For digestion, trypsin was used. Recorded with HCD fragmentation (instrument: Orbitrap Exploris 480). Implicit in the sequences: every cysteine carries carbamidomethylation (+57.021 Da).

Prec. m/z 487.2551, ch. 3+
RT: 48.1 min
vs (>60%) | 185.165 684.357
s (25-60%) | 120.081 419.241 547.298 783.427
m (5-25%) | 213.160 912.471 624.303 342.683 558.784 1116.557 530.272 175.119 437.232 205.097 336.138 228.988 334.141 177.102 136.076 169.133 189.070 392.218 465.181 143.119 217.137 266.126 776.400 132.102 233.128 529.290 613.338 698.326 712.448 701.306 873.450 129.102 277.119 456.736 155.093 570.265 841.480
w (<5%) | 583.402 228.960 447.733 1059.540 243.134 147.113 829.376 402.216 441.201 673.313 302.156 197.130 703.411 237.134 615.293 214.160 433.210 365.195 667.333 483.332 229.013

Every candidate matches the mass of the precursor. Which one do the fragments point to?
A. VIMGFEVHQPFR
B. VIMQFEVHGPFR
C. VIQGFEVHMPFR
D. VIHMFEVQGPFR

A, that is, VIMGFEVHQPFR.

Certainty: confident
Peak annotations: 175.119: y1; 419.241: y3; 547.298: y4; 684.357: y5; 342.683: y5++; 783.427: y6; 392.218: y6++; 912.471: y7; 456.736: y7++; 1059.540: y8; 530.272: y8++; 1116.557: y9; 558.784: y9++; 624.303: y10++; 213.160: b2; 776.400: b7; 402.216: y3-NH3; 529.290: y4-H2O; 667.333: y5-NH3; 447.733: y7-H2O++; 615.293: y10-H2O++; 185.165: a2; 177.102: internal GF-CO; 189.070: internal MG; 205.097: internal GF; 237.134: internal VH; 266.126: internal HQ; 277.119: internal FE; 302.156: internal IMG; 334.141: internal GFE; 336.138: internal MGF; 365.195: internal VHQ; 433.210: internal GFEV; 465.181: internal MGFE; 120.081: immonium F